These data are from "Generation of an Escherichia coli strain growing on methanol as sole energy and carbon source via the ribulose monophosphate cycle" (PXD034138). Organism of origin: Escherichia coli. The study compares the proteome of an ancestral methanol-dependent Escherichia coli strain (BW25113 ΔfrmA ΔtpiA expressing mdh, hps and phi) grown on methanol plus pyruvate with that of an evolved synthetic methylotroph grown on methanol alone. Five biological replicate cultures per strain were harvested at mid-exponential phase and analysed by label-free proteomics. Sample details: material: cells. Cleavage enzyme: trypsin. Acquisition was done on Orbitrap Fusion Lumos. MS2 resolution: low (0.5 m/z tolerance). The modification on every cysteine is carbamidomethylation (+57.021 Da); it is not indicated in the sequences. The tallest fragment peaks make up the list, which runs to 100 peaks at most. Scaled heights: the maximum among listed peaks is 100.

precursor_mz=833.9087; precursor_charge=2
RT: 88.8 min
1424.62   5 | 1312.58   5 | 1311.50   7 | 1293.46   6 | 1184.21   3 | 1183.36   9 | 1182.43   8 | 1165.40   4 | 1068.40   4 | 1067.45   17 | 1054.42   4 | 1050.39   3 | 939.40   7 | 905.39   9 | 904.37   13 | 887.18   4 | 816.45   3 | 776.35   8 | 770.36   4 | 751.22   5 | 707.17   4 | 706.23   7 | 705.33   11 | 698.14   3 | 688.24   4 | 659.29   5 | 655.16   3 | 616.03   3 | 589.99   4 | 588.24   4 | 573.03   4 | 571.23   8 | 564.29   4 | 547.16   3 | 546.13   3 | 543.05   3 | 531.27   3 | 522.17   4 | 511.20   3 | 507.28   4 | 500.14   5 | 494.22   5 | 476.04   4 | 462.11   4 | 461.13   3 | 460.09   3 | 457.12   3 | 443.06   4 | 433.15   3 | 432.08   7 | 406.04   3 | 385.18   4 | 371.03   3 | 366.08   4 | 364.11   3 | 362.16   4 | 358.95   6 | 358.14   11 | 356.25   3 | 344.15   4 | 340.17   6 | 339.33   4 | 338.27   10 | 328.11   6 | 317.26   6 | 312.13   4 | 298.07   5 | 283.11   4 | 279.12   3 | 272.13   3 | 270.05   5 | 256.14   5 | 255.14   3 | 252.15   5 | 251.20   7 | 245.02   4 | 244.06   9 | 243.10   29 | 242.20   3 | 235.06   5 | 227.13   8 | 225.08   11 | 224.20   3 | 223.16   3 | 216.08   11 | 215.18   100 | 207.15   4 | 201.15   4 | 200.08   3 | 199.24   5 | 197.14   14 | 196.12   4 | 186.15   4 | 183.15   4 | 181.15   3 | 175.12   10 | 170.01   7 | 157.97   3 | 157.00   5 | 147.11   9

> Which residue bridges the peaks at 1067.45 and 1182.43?
The spacing of 114.98 matches aspartate (D), whose residue mass is 115.03.

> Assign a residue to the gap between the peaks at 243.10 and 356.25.
It works out to 113.15, which fits leucine or isoleucine (L/I) (residue mass 113.08).

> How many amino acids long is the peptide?
It contains 15 residues.

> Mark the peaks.
147.11: y1, 317.26: y3, 432.08: y4, 588.24: y5, 776.35: y7, 904.37: y9, 1067.45: y10, 1182.43: y11, 1311.50: y12, 1424.62: y13, 243.10: b2, 356.25: b3, 242.20: y2-H2O, 571.23: y5-NH3, 1050.39: y10-NH3, 1165.40: y11-NH3, 1293.46: y12-H2O, 225.08: b2-H2O, 338.27: b3-H2O, 215.18: a2, 328.11: a3, 457.12: a4, 433.15: y4 iso1, 905.39: y9 iso1, 1068.40: y10 iso1, 1312.58: y12 iso1

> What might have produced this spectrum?
1. EILEDYAGGMRDGLK (confidence 99%)

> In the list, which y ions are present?
y1, y3, y4, y5, y7, y9, y10, y11, y12 and y13.

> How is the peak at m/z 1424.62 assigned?
m/z 1424.62, ion y13, the last 13 residues (LEDYAGGMRDGLK), charge 1+.